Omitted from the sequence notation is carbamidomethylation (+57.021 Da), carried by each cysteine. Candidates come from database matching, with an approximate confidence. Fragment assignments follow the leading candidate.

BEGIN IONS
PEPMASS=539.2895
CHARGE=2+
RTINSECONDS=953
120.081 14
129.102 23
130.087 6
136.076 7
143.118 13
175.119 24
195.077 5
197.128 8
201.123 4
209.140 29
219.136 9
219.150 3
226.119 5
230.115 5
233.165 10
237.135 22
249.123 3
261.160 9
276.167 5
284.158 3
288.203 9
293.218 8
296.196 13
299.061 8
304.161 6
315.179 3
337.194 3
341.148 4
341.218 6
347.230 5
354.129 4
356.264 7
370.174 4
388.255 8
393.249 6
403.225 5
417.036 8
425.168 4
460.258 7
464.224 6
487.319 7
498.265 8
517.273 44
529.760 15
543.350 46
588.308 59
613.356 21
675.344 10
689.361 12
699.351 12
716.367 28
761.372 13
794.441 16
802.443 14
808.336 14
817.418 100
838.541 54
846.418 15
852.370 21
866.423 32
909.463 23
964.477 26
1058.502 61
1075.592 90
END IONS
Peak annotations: 175.119 = y1, 517.273 = y5, 588.308 = y6, 716.367 = y7, 817.418 = y8, 964.477 = y9, 261.160 = b2, 689.361 = b7, 233.165 = a2, 120.081 = Imm-F
Top candidate: LFTQAGAVDR (confidence 0.99)
Theoretical neutral mass: 1076.5615 Da; Precursor mass error: +2.8 ppm; Matched intensity: 30%; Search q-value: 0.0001; Measured neutral mass: 1076.564 Da

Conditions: Sample: Chlamydomonas reinhardtii. Recorded for this sample: material: cells, membrane-enriched pellet; treatment: control (UV-B blocked); time: 16 h; medium: High Salt Medium. Digestion protease: trypsin. Spectra were acquired on Q Exactive HF.